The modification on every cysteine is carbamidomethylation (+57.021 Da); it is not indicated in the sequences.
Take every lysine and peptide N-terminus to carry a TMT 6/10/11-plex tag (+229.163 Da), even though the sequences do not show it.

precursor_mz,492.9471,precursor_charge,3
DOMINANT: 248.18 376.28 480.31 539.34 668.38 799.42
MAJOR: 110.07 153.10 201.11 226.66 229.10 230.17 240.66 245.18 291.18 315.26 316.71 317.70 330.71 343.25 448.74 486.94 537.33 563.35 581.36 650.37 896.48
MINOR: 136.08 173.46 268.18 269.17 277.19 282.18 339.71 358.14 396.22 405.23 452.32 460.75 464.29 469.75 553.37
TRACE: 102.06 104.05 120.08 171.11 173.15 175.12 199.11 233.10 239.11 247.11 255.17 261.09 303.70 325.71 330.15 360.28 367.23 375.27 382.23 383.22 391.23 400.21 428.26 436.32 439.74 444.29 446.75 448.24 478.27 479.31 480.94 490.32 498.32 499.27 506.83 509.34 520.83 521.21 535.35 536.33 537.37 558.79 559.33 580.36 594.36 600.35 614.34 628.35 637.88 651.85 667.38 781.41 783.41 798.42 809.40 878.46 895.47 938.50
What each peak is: 376.28 is y(1) +K | 539.34 is y(2) +Y | 668.38 is y(3) +E | 799.42 is y(4) +M | 400.21 is y(4)++ | 896.48 is y(5) +P | 448.74 is y(5)++ | 499.27 is y(6)++ +T | 343.25 is b(1) +I | 480.31 is b(2) +H | 240.66 is b(2)++ | 581.36 is b(3) +T | 291.18 is b(3)++ | 339.71 is b(4)++ +P | 405.23 is b(5)++ +M | 938.50 is b(6) +E | 469.75 is b(6)++ | 650.37 is y(3)-H2O | 781.41 is y(4)-H2O | 878.46 is y(5)-H2O | 439.74 is y(5)-H2O++ | 558.79 is y(7)-H2O++ | 563.35 is b(3)-H2O | 282.18 is b(3)-H2O++ | 330.71 is b(4)-H2O++ | 396.22 is b(5)-H2O++ | 460.75 is b(6)-H2O++ | 315.26 is a(1) | 452.32 is a(2) | 553.37 is a(3) | 486.94 is p-H2O+++ | 171.11 is int. TP-CO | 199.11 is int. TP | 201.11 is int. PM-CO | 229.10 is int. PM | 233.10 is int. ME-CO | 239.11 is int. HT | 261.09 is int. ME | 330.15 is int. TPM | 358.14 is int. PME | 521.21 is int. PMEY | 102.06 is imm(E) | 104.05 is imm(M) | 110.07 is imm(H) | 136.08 is imm(Y) | 230.17 is cleaved tag
Possible identities: {"IHTPMEYK": "very strong"}
PTMs: only the fixed ones; Chemical formula: C62[13C]8H111N13[15N]2O17S; Precursor mass error: -1.2 ppm; Explained intensity: 69%; Cleavages seen: 7 of 7; Protein match: Isocitrate dehydrogenase [NAD] subunit beta, mitochondrial (IDH3B, O43837); Residues: 115-122; Observed mass: 1475.819 Da; Order taken from the database: none

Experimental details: Sample organism: Homo sapiens. Conditions of this sample: material: sperm from semen; clinical group: normal. Proteolytic enzyme: trypsin. Which instrument and fragmentation? Orbitrap Fusion and HCD.